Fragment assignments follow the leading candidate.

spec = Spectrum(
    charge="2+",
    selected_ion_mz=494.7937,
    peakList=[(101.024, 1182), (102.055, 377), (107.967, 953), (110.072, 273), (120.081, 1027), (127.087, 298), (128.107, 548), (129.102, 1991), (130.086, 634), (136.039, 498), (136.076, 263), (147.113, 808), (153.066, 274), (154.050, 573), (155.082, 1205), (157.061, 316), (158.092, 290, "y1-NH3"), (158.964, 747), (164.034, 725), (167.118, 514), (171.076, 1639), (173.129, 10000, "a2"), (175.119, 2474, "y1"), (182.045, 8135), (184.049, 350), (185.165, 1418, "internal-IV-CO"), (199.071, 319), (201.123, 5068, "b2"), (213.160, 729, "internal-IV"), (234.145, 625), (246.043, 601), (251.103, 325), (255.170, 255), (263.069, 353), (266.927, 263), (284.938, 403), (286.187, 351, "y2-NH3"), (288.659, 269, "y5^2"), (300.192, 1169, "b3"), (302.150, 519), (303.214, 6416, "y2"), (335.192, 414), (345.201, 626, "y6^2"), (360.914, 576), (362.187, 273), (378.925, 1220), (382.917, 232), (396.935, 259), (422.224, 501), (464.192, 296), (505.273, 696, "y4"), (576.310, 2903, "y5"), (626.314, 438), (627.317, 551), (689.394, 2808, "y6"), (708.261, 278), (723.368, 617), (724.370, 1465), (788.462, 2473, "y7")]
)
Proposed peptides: {"SIVLASDKR": "99%"}
Mods: none | Molecular formula: C42H77N13O14 | Calculated monoisotopic mass: 987.5713 Da | Error: +1.6 ppm | Backbone bonds with an ion: 6 of 8 | Species: Rattus norvegicus | Precursor neutral mass: 987.573 Da | Order taken from the database: S1-I2, S6-D7

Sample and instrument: Biological source: Rattus norvegicus. Digest: trypsin.